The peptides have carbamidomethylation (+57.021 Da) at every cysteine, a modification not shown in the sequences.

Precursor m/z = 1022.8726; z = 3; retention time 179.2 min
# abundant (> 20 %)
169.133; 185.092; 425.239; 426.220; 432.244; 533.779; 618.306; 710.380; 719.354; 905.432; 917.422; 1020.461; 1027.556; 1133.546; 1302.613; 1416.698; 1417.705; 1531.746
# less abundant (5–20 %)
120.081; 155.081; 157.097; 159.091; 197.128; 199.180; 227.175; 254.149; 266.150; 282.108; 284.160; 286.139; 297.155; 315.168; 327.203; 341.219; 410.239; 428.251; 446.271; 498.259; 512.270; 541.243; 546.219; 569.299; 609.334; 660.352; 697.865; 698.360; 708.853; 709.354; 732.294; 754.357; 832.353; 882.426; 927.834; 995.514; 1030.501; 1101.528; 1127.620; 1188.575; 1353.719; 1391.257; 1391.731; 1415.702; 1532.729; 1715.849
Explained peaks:
- y_4, 446.271
- y_5, 609.334
- y_6, 710.380
- y_9, 1027.556
- y_13, 1417.705
- y_13²⁺, 709.354
- b_2, 185.092
- b_3, 286.139
- b_11, 882.426
- b_12, 995.514
- y_13-CH4SO, 1353.719
- a_2, 157.097
- int. GSVA, 315.168
- int. AALA, 327.203
- F immonium, 120.081
Peptide: SPTPGGGSVAALAASLGAALGSM(ox)VGFLTYGNKK (fairly confident)
Mods: oxidation on M23
Mass error: +3.4 ppm
Matched intensity: 23%
Source protein: Formimidoyltransferase-cyclodeaminase (DPMN_065497, A0A9D3YTN5)
Protein positions: 350-382
Observed mass: 3065.596 Da

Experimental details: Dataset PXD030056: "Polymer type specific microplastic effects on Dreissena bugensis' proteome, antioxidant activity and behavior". The sample was obtained from Dreissena rostriformis bugensis. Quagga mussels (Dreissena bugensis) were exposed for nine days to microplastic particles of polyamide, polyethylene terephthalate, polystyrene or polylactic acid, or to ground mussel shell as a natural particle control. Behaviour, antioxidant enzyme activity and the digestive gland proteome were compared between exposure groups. Experimental condition: material: digestive gland. The digestion used trypsin. The instrument in this experiment was Q Exactive HF-X.